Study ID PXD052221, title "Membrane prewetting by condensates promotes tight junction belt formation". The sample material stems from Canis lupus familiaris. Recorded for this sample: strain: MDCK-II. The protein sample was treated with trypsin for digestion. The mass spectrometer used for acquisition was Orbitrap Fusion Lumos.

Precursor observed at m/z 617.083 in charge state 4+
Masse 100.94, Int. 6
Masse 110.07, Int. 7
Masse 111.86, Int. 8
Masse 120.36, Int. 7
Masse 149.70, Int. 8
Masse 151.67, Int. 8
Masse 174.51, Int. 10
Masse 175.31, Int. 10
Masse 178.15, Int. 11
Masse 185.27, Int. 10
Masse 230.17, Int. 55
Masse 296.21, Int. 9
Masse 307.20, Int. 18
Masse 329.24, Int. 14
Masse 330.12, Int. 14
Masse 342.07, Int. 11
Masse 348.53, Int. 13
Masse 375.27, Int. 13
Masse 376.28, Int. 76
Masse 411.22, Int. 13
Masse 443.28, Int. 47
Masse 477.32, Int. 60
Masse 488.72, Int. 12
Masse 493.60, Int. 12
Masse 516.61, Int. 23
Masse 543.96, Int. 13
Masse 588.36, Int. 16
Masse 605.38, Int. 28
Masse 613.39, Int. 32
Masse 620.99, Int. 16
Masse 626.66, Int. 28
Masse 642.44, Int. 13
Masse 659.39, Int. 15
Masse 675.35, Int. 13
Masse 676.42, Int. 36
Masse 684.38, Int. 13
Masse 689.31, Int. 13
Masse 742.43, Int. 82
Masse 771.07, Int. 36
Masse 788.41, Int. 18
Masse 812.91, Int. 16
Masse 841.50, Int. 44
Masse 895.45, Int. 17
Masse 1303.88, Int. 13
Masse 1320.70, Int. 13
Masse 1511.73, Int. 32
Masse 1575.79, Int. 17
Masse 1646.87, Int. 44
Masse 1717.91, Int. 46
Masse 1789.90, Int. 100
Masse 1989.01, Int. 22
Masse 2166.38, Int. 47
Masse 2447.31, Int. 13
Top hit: [TMT6plex]-VNVAEVLVNQGANVDAQTK[TMT6plex] and a calcium ion in place of two protons (+37.947 Da), position not fixed by the fragments
ID confidence: 90%
Lower-ranked matches: -
Observed mass: 2464.303 Da
Fragment matches:
whole tag: 230.17
b1: 329.24
y1: 376.28
b2: 443.28
y2: 477.32
y3-NH3: 588.36
y3: 605.38
b4: 613.39
y4-NH3: 659.39
y4: 676.42
b5: 742.43
y13^2: 812.91
b6: 841.50
y12: 1511.73
b15: 1789.90
b17: 1989.01